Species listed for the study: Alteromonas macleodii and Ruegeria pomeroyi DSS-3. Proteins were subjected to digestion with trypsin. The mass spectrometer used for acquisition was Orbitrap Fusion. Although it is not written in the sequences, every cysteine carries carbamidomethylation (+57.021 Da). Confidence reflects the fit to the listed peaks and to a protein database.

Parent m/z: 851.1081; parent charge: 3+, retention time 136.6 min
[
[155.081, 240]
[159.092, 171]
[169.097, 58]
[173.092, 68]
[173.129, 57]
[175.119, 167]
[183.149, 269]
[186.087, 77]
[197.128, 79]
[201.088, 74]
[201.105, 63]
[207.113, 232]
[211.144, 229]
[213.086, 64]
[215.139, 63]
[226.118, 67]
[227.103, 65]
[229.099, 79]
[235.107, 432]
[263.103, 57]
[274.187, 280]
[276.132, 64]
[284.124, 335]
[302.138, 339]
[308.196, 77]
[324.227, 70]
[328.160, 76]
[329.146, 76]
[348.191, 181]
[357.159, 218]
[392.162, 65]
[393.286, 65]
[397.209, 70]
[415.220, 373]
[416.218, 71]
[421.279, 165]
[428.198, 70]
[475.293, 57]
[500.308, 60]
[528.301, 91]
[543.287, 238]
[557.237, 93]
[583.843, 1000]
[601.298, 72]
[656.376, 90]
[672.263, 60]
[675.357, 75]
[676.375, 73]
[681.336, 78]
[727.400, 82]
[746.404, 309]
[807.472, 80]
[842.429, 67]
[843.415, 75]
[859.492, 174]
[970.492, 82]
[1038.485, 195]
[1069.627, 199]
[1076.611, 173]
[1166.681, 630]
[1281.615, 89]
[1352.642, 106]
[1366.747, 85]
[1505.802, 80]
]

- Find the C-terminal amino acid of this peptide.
  The residue is lysine (K).

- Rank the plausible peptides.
  * ATEIIWDPMQAEPPLIAAEQSLK - secure

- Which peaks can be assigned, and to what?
  155.081  b2-H2O
159.092  W immonium
173.092  b2
183.149  internal PL-CO
201.088  internal AE
201.105  internal PM-CO
211.144  internal PL
213.086  internal DP
227.103  internal EP
229.099  internal PM
284.124  b3-H2O
302.138  b3
308.196  internal PPL
324.227  internal PLI
329.146  internal QAE
357.159  internal PMQ
397.209  b4-H2O
415.220  b4
421.279  internal PPLI
428.198  internal PMQA
475.293  y4
500.308  a5
528.301  b5
557.237  internal PMQAE
583.843  y11++
746.404  y7
859.492  y8
1069.627  y10
1166.681  y11
1366.747  y13

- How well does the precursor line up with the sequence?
  Theory gives m/z 851.1086; the error is then -0.6 ppm.